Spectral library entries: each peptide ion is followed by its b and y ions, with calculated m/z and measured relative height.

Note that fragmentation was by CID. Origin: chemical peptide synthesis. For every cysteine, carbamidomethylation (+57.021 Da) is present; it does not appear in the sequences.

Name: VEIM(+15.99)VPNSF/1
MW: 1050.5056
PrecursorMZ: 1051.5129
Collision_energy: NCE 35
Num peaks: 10
342.202 2 b3
464.214 69 y4
489.238 24 b4
563.282 25 y5
588.306 100 b5
685.359 3 b6
710.318 11 y6
799.402 6 b7
823.402 17 y7
886.434 29 b8

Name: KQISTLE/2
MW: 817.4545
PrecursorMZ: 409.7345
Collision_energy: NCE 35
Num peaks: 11
148.060 39 y1
257.161 2 b2
261.145 11 y2
336.208 5 b6++
362.192 5 y3
370.245 32 b3
449.224 30 y4
457.277 6 b4
558.325 13 b5
562.308 7 y5
671.409 100 b6

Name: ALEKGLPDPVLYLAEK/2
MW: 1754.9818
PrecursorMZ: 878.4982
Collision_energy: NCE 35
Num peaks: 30
314.171 2 b3
347.193 1 y3
442.266 4 b4
460.277 4 y4
461.256 1 b9++
499.287 6 b5
567.332 2 b11++
612.372 38 b6
623.340 6 y5
648.864 2 b12++
709.424 2 b7
721.916 22 y13++
736.424 4 y6
786.438 12 y14++
805.445 2 b15++
824.451 28 b8
835.492 4 y7
842.980 3 y15++
932.545 39 y8
1020.572 3 b10
1047.572 3 y9
1133.656 5 b11
1144.625 100 y10
1257.709 8 y11
1296.720 5 b12
1314.730 35 y12
1409.804 3 b13
1442.825 1 y13
1480.841 3 b14
1609.884 3 b15

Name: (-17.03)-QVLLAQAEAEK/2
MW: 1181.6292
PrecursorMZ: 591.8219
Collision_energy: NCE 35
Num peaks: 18
276.155 3 y2
324.192 17 b3
347.193 10 y3
430.230 7 y8++
437.276 56 b4
476.235 14 y4
486.772 28 y9++
508.313 51 b5
536.306 2 y10++
547.272 51 y5
636.372 14 b6
675.331 49 y6
707.409 15 b7
746.368 100 y7
836.451 8 b8
859.452 12 y8
907.488 4 b9
1036.531 12 b10

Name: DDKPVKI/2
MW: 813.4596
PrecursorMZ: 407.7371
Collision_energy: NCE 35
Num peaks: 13
132.102 10 y1
228.608 2 b4++
231.061 8 b2
260.197 14 y2
278.142 1 b5++
292.710 31 y5++
342.190 20 b6++
350.224 100 y6++
359.265 8 y3
456.318 56 y4
555.277 35 b5
584.413 14 y5
683.372 29 b6